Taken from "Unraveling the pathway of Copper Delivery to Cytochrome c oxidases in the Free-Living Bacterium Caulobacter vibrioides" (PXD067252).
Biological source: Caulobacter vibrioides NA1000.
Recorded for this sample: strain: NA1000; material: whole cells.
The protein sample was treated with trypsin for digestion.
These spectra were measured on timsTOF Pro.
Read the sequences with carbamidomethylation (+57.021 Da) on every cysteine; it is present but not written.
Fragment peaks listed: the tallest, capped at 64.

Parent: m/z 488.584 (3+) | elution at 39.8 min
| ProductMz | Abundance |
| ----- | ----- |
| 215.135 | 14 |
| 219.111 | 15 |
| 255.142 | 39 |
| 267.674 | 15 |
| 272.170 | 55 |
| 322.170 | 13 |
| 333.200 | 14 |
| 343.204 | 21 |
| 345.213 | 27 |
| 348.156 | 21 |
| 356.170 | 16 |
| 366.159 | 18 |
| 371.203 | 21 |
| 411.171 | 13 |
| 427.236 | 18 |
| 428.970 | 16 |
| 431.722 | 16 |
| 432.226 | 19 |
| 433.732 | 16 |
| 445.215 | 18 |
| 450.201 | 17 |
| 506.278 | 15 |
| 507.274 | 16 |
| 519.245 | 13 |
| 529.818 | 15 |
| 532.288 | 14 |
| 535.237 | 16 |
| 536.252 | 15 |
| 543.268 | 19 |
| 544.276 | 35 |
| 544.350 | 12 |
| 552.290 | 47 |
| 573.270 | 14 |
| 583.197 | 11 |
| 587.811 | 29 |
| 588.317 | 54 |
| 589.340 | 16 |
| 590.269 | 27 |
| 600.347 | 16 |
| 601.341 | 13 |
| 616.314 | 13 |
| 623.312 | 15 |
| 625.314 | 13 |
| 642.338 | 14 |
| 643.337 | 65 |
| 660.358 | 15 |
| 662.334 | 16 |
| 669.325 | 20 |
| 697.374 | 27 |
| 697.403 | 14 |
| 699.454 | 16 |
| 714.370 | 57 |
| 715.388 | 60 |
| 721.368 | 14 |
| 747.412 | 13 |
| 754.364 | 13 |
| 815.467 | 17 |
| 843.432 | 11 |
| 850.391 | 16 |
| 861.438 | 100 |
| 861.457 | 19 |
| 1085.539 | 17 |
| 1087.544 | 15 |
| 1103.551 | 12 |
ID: AAFAELFAHYAPR
Confidence: high
Molecular formula: C70H98N18O17 | Theoretical neutral mass: 1462.7357 Da | Matched intensity: 36% | Cleavages seen: 8 of 12 | From protein: RNA polymerase sigma factor (CCNA_00685, A0A0H3C7K2) | Organism: Caulobacter vibrioides
Marked peaks: 272.170 [y2]; 343.204 [y3]; 506.278 [y4]; 643.337 [y5]; 322.170 [y5 2+]; 714.370 [y6]; 861.438 [y7]; 1103.551 [y9]; 552.290 [y9 2+]; 587.811 [y10 2+]; 255.142 [y2-NH3]; 1085.539 [y9-H2O]; 348.156 [internal FAE]; 356.170 [internal FAH]